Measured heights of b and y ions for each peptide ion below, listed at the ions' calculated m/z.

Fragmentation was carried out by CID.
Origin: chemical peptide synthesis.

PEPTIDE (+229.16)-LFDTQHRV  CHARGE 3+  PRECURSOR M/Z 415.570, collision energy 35
206.1268[9] [y3++]
270.1561[3] [y4++]
274.1874[12] [y2]
320.6799[73] [y5++]
343.2543[12] [b1]
378.1934[6] [y6++]
411.2463[29] [y3]
451.7276[2] [y7++]
486.2610[6] [b6++]
490.3227[16] [b2]
539.3049[20] [y4]
564.3116[12] [b7++]
605.3496[100] [b3]
640.3525[3] [y5]
706.3973[11] [b4]
834.4559[5] [b5]

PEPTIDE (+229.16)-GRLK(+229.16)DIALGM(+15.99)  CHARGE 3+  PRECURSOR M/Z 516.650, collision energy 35
457.3210[33] [b4++]
496.7860[33] [y7++]
606.8951[33] [b7++]
663.4371[33] [b8++]
691.9478[100] [b9++]

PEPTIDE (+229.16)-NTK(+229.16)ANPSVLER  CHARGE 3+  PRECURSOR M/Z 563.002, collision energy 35
175.1190[17] [y1]
304.1616[3] [y2]
344.2131[6] [b1]
401.7630[17] [b3++]
417.2456[8] [y3]
437.2816[12] [b4++]
445.2608[8] [b2]
494.3030[59] [b5++]
516.3140[5] [y4]
542.8294[14] [b6++]
586.3454[35] [b7++]
603.3461[4] [y5]
621.8720[17] [y9++]
635.8796[40] [b8++]
672.3959[18] [y10++]
692.4216[46] [b9++]
700.3988[35] [y6]
756.9429[100] [b10++]
802.5187[1] [b3]
814.4418[6] [y7]
873.5558[1] [b4]
885.4789[6] [y8]
987.5988[5] [b5]

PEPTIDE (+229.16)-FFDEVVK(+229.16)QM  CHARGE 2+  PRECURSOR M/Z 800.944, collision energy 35
377.2386[16] [b1]
524.3070[10] [b2]
539.2942[3] [y7++]
612.8284[1] [y8++]
635.3748[28] [y3]
639.3340[95] [b3]
662.3893[65] [b7++]
726.4186[72] [b8++]
734.4432[24] [y4]
768.3766[100] [b4]
833.5116[17] [y5]
867.4450[22] [b5]
962.5542[76] [y6]
966.5134[21] [b6]
1077.5812[16] [y7]
1224.6495[24] [y8]
1323.7712[2] [b7]

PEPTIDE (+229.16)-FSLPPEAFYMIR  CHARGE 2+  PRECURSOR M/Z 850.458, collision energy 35
377.2386[12] [b1]
419.2435[1] [y3]
464.2707[34] [b2]
465.2311[5] [y7++]
513.7575[1] [y8++]
562.2839[3] [y9++]
577.3547[38] [b3]
582.3068[1] [y4]
674.4075[3] [b4]
729.3752[2] [y5]
771.4603[1] [b5]
800.4124[18] [y6]
900.5028[7] [b6]
929.4550[1] [y7]
971.5400[5] [b7]
1026.5077[8] [y8]
1118.6084[4] [b8]
1123.5604[100] [y9]
1236.6445[8] [y10]
1281.6716[2] [b9]
1323.6765[18] [y11]
1412.7122[3] [b10]
1525.7963[4] [b11]

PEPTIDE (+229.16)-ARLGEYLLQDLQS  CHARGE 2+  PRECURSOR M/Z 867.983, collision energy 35
457.3084[1] [b2]
516.8056[1] [b7++]
573.3477[3] [b8++]
590.2780[1] [y5]
627.4139[1] [b4]
637.3770[10] [b9++]
694.8904[100] [b10++]
703.3621[2] [y6]
751.4324[25] [b11++]
756.4565[4] [b5]
815.4617[67] [b12++]
919.5199[2] [b6]
1032.6040[6] [b7]
1145.6880[8] [b8]
1273.7466[5] [b9]
1388.7736[6] [b10]
1434.7587[1] [y12]
1501.8575[6] [b11]

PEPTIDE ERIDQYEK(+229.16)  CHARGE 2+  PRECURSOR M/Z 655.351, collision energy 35
286.1510[5] [b2]
376.2757[30] [y1]
399.2350[2] [b3]
403.1956[1] [b6++]
505.3183[19] [y2]
512.7792[1] [y6++]
514.2620[94] [b4]
590.8298[100] [y7++]
642.3206[4] [b5]
668.3817[18] [y3]
796.4402[67] [y4]
805.3839[3] [b6]
911.4672[12] [y5]
934.4265[15] [b7]
1024.5513[10] [y6]